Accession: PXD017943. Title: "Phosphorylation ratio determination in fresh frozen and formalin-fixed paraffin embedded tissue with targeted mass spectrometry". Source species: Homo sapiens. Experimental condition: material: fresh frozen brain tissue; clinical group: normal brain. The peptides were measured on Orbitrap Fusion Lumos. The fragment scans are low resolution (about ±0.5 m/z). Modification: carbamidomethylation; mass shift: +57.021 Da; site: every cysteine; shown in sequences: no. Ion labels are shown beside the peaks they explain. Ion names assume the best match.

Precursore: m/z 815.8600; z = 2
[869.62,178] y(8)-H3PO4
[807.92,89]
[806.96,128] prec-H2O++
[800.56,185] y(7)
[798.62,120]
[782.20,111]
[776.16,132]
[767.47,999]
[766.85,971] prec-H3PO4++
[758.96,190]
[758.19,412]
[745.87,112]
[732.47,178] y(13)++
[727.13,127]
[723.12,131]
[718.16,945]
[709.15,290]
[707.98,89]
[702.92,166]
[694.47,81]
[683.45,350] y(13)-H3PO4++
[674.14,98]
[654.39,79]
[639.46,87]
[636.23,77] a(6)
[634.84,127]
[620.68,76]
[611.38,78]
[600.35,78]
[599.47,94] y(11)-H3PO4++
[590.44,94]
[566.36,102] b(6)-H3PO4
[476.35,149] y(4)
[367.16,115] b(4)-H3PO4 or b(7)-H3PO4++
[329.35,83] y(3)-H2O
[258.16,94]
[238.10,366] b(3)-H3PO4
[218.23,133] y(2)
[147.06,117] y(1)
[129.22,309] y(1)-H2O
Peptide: S[+79.9663]PAEAKS[+79.9663]PVKEEAK
Confidence in the match: confident
Other possibilities: none in contention
Share of listed intensity explained: 42%
Cleavages seen: 5 of 13
From protein: Neurofilament heavy polypeptide (NEFH, P12036)
Taxon: Homo sapiens
Neutral mass: 1629.705 Da